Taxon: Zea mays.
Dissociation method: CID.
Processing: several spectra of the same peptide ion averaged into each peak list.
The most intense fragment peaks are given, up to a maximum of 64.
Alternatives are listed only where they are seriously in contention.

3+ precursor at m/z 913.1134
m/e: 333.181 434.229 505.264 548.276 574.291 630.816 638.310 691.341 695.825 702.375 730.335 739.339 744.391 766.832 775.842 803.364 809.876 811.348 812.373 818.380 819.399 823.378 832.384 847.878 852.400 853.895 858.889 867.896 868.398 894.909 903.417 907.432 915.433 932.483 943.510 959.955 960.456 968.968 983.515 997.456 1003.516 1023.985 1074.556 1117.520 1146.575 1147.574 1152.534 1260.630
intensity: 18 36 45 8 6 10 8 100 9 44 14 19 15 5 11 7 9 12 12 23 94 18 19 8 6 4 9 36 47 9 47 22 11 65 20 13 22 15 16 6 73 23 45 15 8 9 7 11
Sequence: LAPEHPVPAAYEDSWAALQWVTSAQ
Reliability: almost certain
Molecular formula: C126H181N31O38
Calculated monoisotopic mass: 2736.3184 Da
Bonds covered: 13 of 24
What each peak is: 505.264 (y5); 548.276 (b5); 638.310 (b12^2); 691.341 (y6); 695.825 (b13^2); 730.335 (b14-18^2); 739.339 (b14^2); 744.391 (b7); 819.399 (y7); 823.378 (b15-18^2); 832.384 (b15^2); 858.889 (b16-18^2); 867.896 (b16^2); 868.398 (b16^2+i); 903.417 (b17^2); 907.432 (precursor-17^3); 915.433 (y8-17); 932.483 (y8); 959.955 (b18^2); 960.456 (b18^2+i); 983.515 (b10); 1003.516 (y9); 1023.985 (b19^2); 1074.556 (y10); 1146.575 (b11); 1147.574 (b11+i); 1260.630 (y11)